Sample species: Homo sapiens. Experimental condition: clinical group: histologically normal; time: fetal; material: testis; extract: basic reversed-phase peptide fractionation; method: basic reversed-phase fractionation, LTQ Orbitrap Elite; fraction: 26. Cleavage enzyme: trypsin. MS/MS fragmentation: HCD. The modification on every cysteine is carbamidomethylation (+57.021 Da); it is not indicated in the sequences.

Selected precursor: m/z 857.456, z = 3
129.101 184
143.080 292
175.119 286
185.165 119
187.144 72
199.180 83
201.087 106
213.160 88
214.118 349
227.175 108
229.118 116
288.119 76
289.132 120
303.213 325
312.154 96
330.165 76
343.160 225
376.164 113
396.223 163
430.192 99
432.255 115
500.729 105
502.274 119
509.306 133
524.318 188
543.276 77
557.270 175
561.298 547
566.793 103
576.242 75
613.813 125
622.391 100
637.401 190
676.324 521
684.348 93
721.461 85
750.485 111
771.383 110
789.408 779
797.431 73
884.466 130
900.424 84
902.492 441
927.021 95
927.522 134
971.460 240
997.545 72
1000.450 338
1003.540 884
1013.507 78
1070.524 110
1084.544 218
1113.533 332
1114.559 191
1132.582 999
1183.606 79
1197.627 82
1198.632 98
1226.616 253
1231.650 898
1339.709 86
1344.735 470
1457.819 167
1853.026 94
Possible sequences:
  [+43.0058]-VAESCKPGAGLLLVETLLDEEKR: 99%
Modified residues: carbamylation on the N-terminus; Bond coverage: 18 of 22; Protein's organism: Homo sapiens; Order not shown by the fragments: C5-K6, P7-G10
Assigned peaks:
175.119 → y1
303.213 → y2
432.255 → y3
561.298 → y4
676.324 → y5
789.408 → y6
902.492 → y7
1003.540 → y8
502.274 → y8 2+
1132.582 → y9
566.793 → y9 2+
1231.650 → y10
1344.735 → y11
1457.819 → y12
1853.026 → y17
927.021 → y17 2+
143.080 → b1
214.118 → b2
343.160 → b3
430.192 → b4
1000.450 → b10
500.729 → b10 2+
1113.533 → b11
557.270 → b11 2+
1226.616 → b12
613.813 → b12 2+
1339.709 → b13
185.165 → int LV-CO
199.180 → int LL-CO
201.087 → int AE
213.160 → int LV
227.175 → int LL
229.118 → int VE
288.119 → int AES
289.132 → int CK
312.154 → int VET-H2O
330.165 → int VET
376.164 → int SCK
396.223 → int PGAGL
509.306 → int PGAGLL
927.522 → y17 2+ isotope